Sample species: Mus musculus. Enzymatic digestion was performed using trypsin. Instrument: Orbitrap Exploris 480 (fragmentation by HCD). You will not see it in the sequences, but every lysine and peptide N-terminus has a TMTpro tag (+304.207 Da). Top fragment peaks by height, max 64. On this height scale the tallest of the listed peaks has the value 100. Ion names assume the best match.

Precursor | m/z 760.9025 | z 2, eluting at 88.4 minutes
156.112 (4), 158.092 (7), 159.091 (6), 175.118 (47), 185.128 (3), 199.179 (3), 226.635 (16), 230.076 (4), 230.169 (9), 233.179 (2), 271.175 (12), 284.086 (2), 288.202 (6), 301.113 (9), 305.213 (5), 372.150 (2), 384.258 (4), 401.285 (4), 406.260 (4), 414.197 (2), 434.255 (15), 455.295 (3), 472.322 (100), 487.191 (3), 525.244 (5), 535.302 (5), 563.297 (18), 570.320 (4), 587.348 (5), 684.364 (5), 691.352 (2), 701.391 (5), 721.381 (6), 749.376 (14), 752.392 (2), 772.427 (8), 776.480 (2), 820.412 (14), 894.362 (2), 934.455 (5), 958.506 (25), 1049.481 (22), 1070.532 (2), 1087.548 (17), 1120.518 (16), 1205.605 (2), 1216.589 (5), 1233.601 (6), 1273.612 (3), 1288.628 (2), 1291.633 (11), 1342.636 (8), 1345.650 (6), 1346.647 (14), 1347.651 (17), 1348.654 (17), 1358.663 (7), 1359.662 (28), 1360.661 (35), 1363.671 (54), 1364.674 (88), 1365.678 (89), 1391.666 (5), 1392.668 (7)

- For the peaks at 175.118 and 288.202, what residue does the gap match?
  The step is 113.084; leucine or isoleucine (L/I) has residue mass 113.084 and matches it.

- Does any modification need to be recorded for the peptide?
  No, none.

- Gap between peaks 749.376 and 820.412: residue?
  It works out to 71.036, which fits alanine (A) (residue mass 71.037).

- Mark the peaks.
  175.118 (y1+ +R), 288.202 (y2+ +L), 401.285 (y3+ +L), 472.322 (y4+ +A), 587.348 (y5+ +D), 701.391 (y6+ +N), 772.427 (y7+ +A), 958.506 (y8+ +W), 1087.548 (y9+ +E), 434.255 (b1+ +E), 563.297 (b2+ +E), 749.376 (b3+ +W), 820.412 (b4+ +A), 934.455 (b5+ +N), 1049.481 (b6+ +D), 1120.518 (b7+ +A), 1233.601 (b8+ +L), 158.092 (y1-NH3+), 271.175 (y2-NH3+), 384.258 (y3-NH3+), 455.295 (y4-NH3+), 570.320 (y5-NH3+), 684.364 (y6-NH3+), 406.260 (a1+), 535.302 (a2+), 721.381 (a3+), 1205.605 (a8+), 752.392 (precursor-NH3++), 185.128 (internal AL), 230.076 (internal ND), 301.113 (internal AND), 372.150 (internal ANDA), 414.197 (internal NDAL), 487.191 (internal WAND), 159.091 (Imm-W), 305.213 (cleaved tag)

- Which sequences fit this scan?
  EEWANDALLR (prob. 99%)

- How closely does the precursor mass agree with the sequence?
  Against the calculated m/z of 760.9050, the error is -3.4 ppm.